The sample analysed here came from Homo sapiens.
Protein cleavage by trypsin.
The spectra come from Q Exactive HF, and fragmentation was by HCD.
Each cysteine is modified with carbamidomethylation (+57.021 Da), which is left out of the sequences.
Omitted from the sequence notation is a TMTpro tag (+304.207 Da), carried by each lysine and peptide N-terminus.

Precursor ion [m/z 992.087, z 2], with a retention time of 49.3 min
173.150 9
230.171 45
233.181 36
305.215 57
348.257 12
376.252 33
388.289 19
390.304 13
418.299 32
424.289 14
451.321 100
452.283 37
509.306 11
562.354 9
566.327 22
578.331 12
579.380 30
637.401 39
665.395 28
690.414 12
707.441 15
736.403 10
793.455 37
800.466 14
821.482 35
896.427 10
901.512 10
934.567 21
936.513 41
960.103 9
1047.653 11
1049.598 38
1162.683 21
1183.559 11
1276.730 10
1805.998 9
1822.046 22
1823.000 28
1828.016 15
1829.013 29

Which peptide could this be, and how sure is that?
FGGVQE(me)LLNQQK
Estimated confidence: 0.90
Lower-ranked matches: none

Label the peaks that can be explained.
451.321,y1
305.215,whole tag
936.513,b6
637.401,a4
1049.598,b7
452.283,b1
793.455,b5
821.482,y4
579.380,y2
665.395,b4
566.327,b3
1162.683,b8
934.567,y5
707.441,y3
424.289,a1
690.414,y3-NH3
1047.653,y6
509.306,b2
1276.730,b9
562.354,y2-NH3